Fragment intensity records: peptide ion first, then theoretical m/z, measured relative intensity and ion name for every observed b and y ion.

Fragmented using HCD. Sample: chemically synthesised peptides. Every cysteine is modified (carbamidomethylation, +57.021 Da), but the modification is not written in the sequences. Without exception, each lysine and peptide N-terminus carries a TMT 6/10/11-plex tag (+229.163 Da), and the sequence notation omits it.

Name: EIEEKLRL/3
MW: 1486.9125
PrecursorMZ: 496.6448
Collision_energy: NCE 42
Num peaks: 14
132.102 10 y1
288.203 15 y2
359.213 61 b1
379.776 9 y4++
401.287 7 y3
444.297 27 y5++
472.297 46 b2
508.819 38 y6++
544.324 100 b5++
565.361 22 y7++
600.866 45 b6++
601.339 61 b3
730.382 22 b4
1016.630 8 y6

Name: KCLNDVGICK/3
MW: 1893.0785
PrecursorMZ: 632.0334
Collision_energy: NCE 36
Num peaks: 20
294.218 3 b1++
374.233 6 b2++
376.276 19 y1
430.775 7 b3++
487.797 10 b4++
536.306 29 y2
545.310 100 b5++
594.844 13 b6++
623.355 29 b7++
649.390 8 y3
679.897 8 b8++
706.412 39 y4
759.912 5 b9++
805.480 21 y5
920.507 6 y6
1034.550 7 y7
1089.613 9 b5
1188.681 3 b6
1245.703 5 b7
1358.787 3 b8

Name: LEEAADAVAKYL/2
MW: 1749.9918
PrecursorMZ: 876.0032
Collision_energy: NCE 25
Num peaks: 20
343.254 32 b1
472.297 32 b2
601.339 29 b3
652.423 15 y3
672.377 17 b4
723.460 28 y4
728.924 100 b10++
743.414 15 b5
810.456 73 b11++
822.529 8 y5
858.441 50 b6
893.566 43 y6
929.478 9 b7
1008.593 9 y7
1028.546 12 b8
1079.630 8 y8
1099.583 6 b9
1150.667 8 y9
1279.710 6 y10
1408.752 5 y11

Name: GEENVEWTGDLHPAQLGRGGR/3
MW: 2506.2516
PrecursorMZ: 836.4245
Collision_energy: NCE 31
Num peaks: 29
175.119 5 y1
289.162 5 y3
416.234 5 b2
456.262 24 y9++
524.792 11 y10++
545.277 5 b3
581.334 100 y11++
638.847 3 y12++
659.320 8 b4
667.358 3 y13++
717.882 3 y14++
758.388 11 b5
798.878 18 b12++
810.921 21 y15++
814.464 13 y8
875.443 5 y16++
887.431 29 b6
911.517 29 y9
981.998 5 y18++
1046.520 5 y19++
1048.576 3 y10
1073.510 8 b7
1110.056 3 b18++
1111.041 3 y20++
1161.660 3 y11
1167.077 11 b20++
1174.558 5 b8
1346.606 50 b10
1459.690 13 b11

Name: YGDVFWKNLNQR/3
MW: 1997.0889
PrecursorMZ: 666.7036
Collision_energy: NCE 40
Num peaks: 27
175.119 35 y1
209.114 2 y3++
303.178 9 y2
393.234 15 b1
417.220 9 y3
450.255 8 b2
501.306 4 y6++
530.305 8 y4
565.282 100 b3
594.346 6 y7++
644.347 16 y5
664.350 38 b4
667.880 8 y8++
677.882 16 b7++
717.414 22 y9++
734.903 21 b8++
774.928 2 y10++
791.445 4 b9++
803.439 10 y11++
811.419 31 b5
848.467 6 b10++
912.496 10 b11++
997.498 9 b6
1001.605 7 y6
1187.685 8 y7
1334.753 6 y8
1605.870 1 y11

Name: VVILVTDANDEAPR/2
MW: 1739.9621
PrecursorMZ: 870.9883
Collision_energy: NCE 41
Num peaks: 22
175.119 22 y1
272.172 27 y2
329.239 100 b1
343.209 39 y3
428.307 85 b2
472.251 62 y4
541.391 54 b3
587.278 4 y5
654.475 36 b4
701.321 2 y6
753.544 11 b5
772.358 40 y7
854.591 2 b6
887.385 3 y8
969.618 4 b7
988.433 6 y9
1040.655 1 b8
1087.501 6 y10
1200.585 7 y11
1269.725 1 b10
1313.670 6 y12
1412.738 6 y13

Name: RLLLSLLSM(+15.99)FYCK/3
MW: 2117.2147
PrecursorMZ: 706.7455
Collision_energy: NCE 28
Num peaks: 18
350.189 12 y3++
376.276 38 y1
423.723 12 y4++
463.323 21 b6++
497.240 17 y5++
519.865 54 b7++
536.306 100 y2
540.756 17 y6++
563.381 83 b8++
636.899 83 b9++
699.370 96 y3
710.433 100 b10++
791.965 46 b11++
846.438 54 y4
871.980 17 b12++
925.640 17 b6
1038.724 17 b7
1080.506 21 y6

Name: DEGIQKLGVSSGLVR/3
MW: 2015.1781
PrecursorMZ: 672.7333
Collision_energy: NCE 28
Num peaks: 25
175.119 100 y1
274.187 4 y2
345.197 41 b1
387.271 3 y3
444.293 3 y4
474.240 19 b2
531.261 8 b3
565.335 64 b6++
618.357 17 y6
621.877 70 b7++
622.898 23 y10++
644.345 11 b4
650.387 36 b8++
686.927 18 y11++
699.922 30 b9++
717.425 6 y7
743.438 12 b10++
771.980 26 y13++
774.447 26 y8
786.953 5 b11++
815.464 31 b12++
836.501 23 y14++
872.006 35 b13++
887.531 10 y9
921.540 38 b14++

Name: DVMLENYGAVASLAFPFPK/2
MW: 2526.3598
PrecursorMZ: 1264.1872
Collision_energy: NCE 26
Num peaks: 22
345.197 7 b1
444.266 6 b2
473.328 62 y2
575.306 9 b3
620.397 4 y3
688.390 11 b4
717.450 100 y4
817.433 13 b5
864.518 30 y5
931.476 8 b6
935.555 19 y6
1048.639 6 y7
1094.539 14 b7
1135.671 9 y8
1206.708 12 y9
1222.598 8 b9
1305.777 4 y10
1321.666 13 b10
1392.703 8 b11
1433.835 6 y12
1663.856 5 b14
1810.925 5 b15

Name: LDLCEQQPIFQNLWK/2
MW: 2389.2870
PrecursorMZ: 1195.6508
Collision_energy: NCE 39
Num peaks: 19
343.254 24 b1
376.276 66 y1
458.281 100 b2
562.355 49 y2
571.365 23 b3
675.439 16 y3
731.396 21 b4
789.482 16 y4
860.439 22 b5
917.541 8 y5
988.497 25 b6
1064.609 13 y6
1116.556 31 b7
1177.693 2 y7
1213.608 3 b8
1274.746 17 y8
1326.693 5 b9
1402.804 1 y9
1473.761 1 b10